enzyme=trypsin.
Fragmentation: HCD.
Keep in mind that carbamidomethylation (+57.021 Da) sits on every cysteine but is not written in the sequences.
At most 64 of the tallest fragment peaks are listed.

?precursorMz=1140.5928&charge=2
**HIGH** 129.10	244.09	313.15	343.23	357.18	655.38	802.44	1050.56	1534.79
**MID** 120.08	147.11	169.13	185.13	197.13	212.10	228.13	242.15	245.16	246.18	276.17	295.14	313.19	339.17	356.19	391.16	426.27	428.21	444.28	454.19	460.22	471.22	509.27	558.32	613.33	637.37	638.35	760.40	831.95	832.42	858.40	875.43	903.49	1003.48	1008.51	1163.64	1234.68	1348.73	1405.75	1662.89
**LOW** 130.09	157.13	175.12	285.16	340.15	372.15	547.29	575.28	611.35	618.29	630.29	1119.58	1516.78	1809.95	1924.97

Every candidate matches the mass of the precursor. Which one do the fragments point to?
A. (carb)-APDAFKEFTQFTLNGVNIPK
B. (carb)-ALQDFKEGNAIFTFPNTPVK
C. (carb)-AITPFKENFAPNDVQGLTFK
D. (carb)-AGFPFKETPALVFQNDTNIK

B, sequence (carb)-ALQDFKEGNAIFTFPNTPVK.

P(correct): 99%
Fragment assignments:
* 120.08 = immonium F
* 129.10 = y1-H2O
* 130.09 = y1-NH3
* 147.11 = y1
* 157.13 = int(AI-CO)
* 169.13 = int(PV-CO)
* 185.13 = int(AI)
* 197.13 = int(PV)
* 212.10 = int(PN)
* 228.13 = b2
* 242.15 = int(LQ)
* 244.09 = int(QD)
* 246.18 = y2
* 276.17 = int(FK)
* 295.14 = int(PNT-H2O)
* 313.15 = int(PNT)
* 339.17 = b3-NH3
* 343.23 = y3
* 356.19 = b3
* 357.18 = int(LQD)
* 372.15 = int(EGNA)
* 391.16 = int(QDF)
* 426.27 = y4-H2O
* 444.28 = y4
* 454.19 = b4-NH3
* 460.22 = int(TFPN)
* 471.22 = b4
* 509.27 = int(IFTF)
* 558.32 = y5
* 618.29 = b5
* 637.37 = y6-H2O
* 638.35 = y6-NH3
* 655.38 = y6
* 802.44 = y7
* 831.95 = y15²⁺
* 858.40 = b7-NH3
* 875.43 = b7
* 903.49 = y8
* 1050.56 = y9
* 1163.64 = y10
* 1234.68 = y11
* 1348.73 = y12
* 1405.75 = y13
* 1516.78 = y14-H2O
* 1534.79 = y14
* 1662.89 = y15
* 1809.95 = y16
* 1924.97 = y17